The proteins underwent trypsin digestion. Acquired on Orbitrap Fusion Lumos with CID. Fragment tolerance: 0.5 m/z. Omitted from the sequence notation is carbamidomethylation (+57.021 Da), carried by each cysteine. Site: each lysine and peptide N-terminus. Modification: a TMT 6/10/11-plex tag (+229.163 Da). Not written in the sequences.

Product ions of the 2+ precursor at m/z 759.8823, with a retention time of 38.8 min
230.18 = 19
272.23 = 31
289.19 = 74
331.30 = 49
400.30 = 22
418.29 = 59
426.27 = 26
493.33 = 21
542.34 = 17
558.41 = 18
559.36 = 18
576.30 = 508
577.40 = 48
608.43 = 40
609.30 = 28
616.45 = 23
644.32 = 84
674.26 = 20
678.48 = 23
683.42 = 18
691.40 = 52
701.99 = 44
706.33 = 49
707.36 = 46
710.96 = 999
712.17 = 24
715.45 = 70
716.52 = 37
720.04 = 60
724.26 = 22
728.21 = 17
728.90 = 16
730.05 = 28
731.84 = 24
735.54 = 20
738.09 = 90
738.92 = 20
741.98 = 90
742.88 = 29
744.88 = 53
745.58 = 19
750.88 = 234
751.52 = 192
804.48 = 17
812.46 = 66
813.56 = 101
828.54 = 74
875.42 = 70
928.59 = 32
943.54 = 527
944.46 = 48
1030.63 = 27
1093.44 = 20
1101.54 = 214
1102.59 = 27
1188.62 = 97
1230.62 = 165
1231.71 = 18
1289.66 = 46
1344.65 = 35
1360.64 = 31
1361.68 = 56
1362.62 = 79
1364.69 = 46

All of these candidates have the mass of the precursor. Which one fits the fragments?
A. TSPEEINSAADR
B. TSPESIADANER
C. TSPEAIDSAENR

Candidate C. Matched b and y ions: 7 for A, 9 for B and 16 for C.

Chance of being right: 0.99
Annotation:
943.54 → b(7)+
576.30 → y(5)+
750.88 → parent-H2O++
1101.54 → y(10)+
1230.62 → b(10)+
1188.62 → y(11)+
644.32 → b(4)+
828.54 → b(6)+
289.19 → y(2)+
875.42 → y(8)+
715.45 → b(5)+
691.40 → y(6)+
331.30 → b(1)+
577.40 → y(5)+ iso1
944.46 → b(7)+ iso1
716.52 → b(5)+ iso1
1344.65 → b(11)+
272.23 → y(2)-NH3+
1030.63 → b(8)+
1102.59 → y(10)+ iso1
616.45 → a(4)+
674.26 → y(6)-NH3+
1231.71 → b(10)+ iso1